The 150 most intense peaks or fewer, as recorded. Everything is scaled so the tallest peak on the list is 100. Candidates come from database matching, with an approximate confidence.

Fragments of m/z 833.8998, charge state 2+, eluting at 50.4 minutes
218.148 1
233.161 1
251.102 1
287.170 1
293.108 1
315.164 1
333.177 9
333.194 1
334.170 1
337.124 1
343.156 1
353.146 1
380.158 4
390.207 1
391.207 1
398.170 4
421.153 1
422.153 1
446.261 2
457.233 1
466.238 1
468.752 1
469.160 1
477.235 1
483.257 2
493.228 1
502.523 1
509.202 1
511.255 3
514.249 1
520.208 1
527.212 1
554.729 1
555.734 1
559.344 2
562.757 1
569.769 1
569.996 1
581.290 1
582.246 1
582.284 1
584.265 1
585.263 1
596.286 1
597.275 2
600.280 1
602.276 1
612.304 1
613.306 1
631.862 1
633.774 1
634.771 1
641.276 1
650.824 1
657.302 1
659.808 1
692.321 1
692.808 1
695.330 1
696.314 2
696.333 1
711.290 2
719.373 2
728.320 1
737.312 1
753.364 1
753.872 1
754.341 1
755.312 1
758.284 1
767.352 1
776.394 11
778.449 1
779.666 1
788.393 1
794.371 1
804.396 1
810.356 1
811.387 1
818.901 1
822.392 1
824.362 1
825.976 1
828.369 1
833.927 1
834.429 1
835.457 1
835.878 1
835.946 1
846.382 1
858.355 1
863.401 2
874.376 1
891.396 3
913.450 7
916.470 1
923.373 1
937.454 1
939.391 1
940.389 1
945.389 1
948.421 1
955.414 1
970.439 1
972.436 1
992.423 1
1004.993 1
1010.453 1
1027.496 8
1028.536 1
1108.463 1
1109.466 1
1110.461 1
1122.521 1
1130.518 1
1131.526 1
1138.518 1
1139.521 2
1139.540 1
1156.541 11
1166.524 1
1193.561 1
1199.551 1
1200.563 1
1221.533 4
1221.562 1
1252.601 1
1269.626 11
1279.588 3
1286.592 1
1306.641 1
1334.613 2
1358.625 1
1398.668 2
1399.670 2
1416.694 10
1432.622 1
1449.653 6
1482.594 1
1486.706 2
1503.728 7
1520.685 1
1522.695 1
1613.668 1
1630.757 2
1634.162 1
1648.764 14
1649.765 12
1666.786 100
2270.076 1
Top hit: YSFIENHGC(+57.02)LIDAK, probability 0.99
PTMs: carbamidomethylation on C9
Elemental formula: C74H111N19O23S
Calculated mass: 1665.7821 Da
Share of listed intensity explained: 71%
Bond coverage: 13 of 13
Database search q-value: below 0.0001
Precursor neutral mass: 1665.785 Da
Peak annotations: precursor+ at 1666.786, y7+ at 776.394, y11+ at 1269.626, y10+ at 1156.541, y12+ at 1416.694, y3+ at 333.177, y9+ at 1027.496, y8+ at 913.450, y13+ at 1503.728, b12+ at 1449.653, b3-H2O+ at 380.158, b3+ at 398.170, b10+ at 1221.533, b7+ at 891.396, b4+ at 511.255, a4+ at 483.257, y4+ at 446.261, a7+ at 863.401, b11+ at 1334.613, y10-NH3+ at 1139.521, y12-H2O+ at 1398.668, y13-NH3+ at 1486.706, y12-H2O+ isotope at 1399.670, y6+ at 719.373, y5+ at 559.344, internal SFIE at 477.235, b8+ at 948.421, b6-NH3+ at 737.312, y9++ at 514.249, b6+ at 754.341, y10-H2O++ at 569.769, y11-NH3+ at 1252.601, b7-NH3+ at 874.376, b12-NH3+ at 1432.622, y2+ at 218.148, y8++ at 457.233, b9++ at 554.729, b2+ at 251.102, b13+ at 1520.685, y3-H2O+ at 315.164, internal NHGC(+57.02) at 469.160

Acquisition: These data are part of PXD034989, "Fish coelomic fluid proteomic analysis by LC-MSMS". Proteins were cut into peptides with trypsin. Instrument = timsTOF Pro.